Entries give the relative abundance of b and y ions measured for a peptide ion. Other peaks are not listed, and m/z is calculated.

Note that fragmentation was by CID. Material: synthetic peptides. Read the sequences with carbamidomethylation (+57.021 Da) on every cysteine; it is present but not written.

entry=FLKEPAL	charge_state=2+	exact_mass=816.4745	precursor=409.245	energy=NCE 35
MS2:
132.102 ... 10 (y1)
203.139 ... 2 (y2)
261.160 ... 38 (b2)
300.192 ... 5 (y3)
308.179 ... 2 (b5^2)
335.710 ... 1 (y6^2)
343.697 ... 18 (b6^2)
389.255 ... 4 (b3)
429.234 ... 2 (y4)
518.297 ... 5 (b4)
557.329 ... 100 (y5)
615.350 ... 2 (b5)
670.413 ... 8 (y6)
686.387 ... 42 (b6)

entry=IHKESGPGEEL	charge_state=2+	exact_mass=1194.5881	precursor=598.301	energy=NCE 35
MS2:
251.150 ... 39 (b2)
261.145 ... 1 (y2)
379.245 ... 5 (b3)
468.233 ... 16 (b9^2)
508.288 ... 9 (b4)
532.754 ... 72 (b10^2)
541.759 ... 100 (y10^2)
544.261 ... 17 (y5)
652.341 ... 10 (b6)
688.315 ... 6 (y7)
806.416 ... 2 (b8)
817.357 ... 6 (y8)
935.458 ... 17 (b9)
945.452 ... 80 (y9)
1082.511 ... 3 (y10)

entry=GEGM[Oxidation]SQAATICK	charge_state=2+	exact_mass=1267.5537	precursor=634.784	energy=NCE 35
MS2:
187.071 ... 2 (b2)
244.093 ... 4 (b3)
307.143 ... 100 (y2)
391.128 ... 11 (b4)
396.208 ... 2 (y7^2)
420.228 ... 58 (y3)
439.724 ... 1 (y8^2)
478.160 ... 4 (b5)
513.241 ... 10 (y9^2)
521.275 ... 96 (y4)
541.752 ... 45 (y10^2)
592.312 ... 51 (y5)
606.219 ... 31 (b6)
663.349 ... 52 (y6)
677.256 ... 14 (b7)
748.293 ... 36 (b8)
791.408 ... 16 (y7)
849.341 ... 23 (b9)
878.440 ... 38 (y8)
962.425 ... 54 (b10)
1025.475 ... 8 (y9)
1082.497 ... 7 (y10)
1122.455 ... 14 (b11)

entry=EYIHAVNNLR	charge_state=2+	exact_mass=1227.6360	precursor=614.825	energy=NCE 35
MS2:
288.203 ... 2 (y2)
293.113 ... 9 (b2)
402.246 ... 5 (y3)
406.197 ... 2 (b3)
412.230 ... 91 (y7^2)
414.206 ... 2 (b7^2)
468.772 ... 34 (y8^2)
516.289 ... 34 (y4)
543.256 ... 17 (b4)
550.304 ... 13 (y9^2)
615.357 ... 6 (y5)
686.394 ... 100 (y6)
713.362 ... 11 (b6)
823.453 ... 60 (y7)
827.405 ... 2 (b7)
936.537 ... 7 (y8)
941.448 ... 2 (b8)
1054.532 ... 3 (b9)

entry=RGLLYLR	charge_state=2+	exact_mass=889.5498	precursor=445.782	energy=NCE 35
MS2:
175.119 ... 53 (y1)
288.203 ... 5 (y2)
327.214 ... 4 (b3)
440.298 ... 23 (b4)
451.266 ... 7 (y3)
564.350 ... 15 (y4)
603.361 ... 75 (b5)
677.434 ... 12 (y5)
716.445 ... 100 (b6)
734.456 ... 67 (y6)

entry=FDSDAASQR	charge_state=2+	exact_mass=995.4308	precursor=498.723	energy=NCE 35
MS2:
175.119 ... 10 (y1)
263.103 ... 41 (b2)
303.178 ... 8 (y2)
350.135 ... 11 (b3)
367.675 ... 9 (y7^2)
390.210 ... 41 (y3)
425.188 ... 9 (y8^2)
461.247 ... 61 (y4)
465.162 ... 26 (b4)
532.284 ... 74 (y5)
536.199 ... 19 (b5)
607.236 ... 20 (b6)
647.311 ... 29 (y6)
694.268 ... 4 (b7)
734.343 ... 100 (y7)
822.326 ... 7 (b8)
849.370 ... 11 (y8)

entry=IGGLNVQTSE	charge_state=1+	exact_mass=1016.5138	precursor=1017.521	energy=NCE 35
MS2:
336.140 ... 3 (y3)
455.261 ... 16 (b5)
464.199 ... 27 (y4)
554.330 ... 85 (b6)
563.267 ... 16 (y5)
677.310 ... 19 (y6)
682.388 ... 100 (b7)
783.436 ... 72 (b8)
790.394 ... 9 (y7)
847.416 ... 46 (y8)
870.468 ... 93 (b9)
904.437 ... 19 (y9)

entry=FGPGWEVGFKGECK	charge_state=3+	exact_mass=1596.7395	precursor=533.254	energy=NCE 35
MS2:
205.097 ... 7 (b2)
307.143 ... 4 (y2)
462.734 ... 7 (y8^2)
527.255 ... 15 (y9^2)
620.295 ... 15 (y10^2)
646.309 ... 4 (b12^2)
648.806 ... 19 (y11^2)
697.332 ... 100 (y12^2)
725.843 ... 52 (y13^2)

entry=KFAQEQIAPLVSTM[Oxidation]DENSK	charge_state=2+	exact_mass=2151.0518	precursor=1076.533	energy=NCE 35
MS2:
348.188 ... 2 (y3)
475.266 ... 1 (b4)
477.230 ... 7 (y4)
570.266 ... 4 (y10^2)
592.257 ... 4 (y5)
604.309 ... 7 (b5)
613.351 ... 1 (b11^2)
732.367 ... 7 (b6)
739.293 ... 3 (y6)
780.908 ... 2 (b14^2)
840.340 ... 8 (y7)
845.452 ... 35 (b7)
916.489 ... 72 (b8)
927.372 ... 47 (y8)
938.951 ... 1 (y17^2)
1003.480 ... 4 (b18^2)
1012.486 ... 14 (y18^2)
1013.541 ... 5 (b9)
1026.441 ... 16 (y9)
1126.625 ... 12 (b10)
1139.525 ... 3 (y10)
1225.694 ... 46 (b11)
1236.578 ... 100 (y11)
1307.615 ... 61 (y12)
1312.726 ... 7 (b12)
1413.774 ... 2 (b13)
1420.699 ... 15 (y13)
1548.757 ... 6 (y14)
1560.809 ... 2 (b14)
1675.836 ... 8 (b15)
1677.800 ... 5 (y15)
1804.879 ... 4 (b16)
1805.859 ... 4 (y16)
1876.896 ... 2 (y17)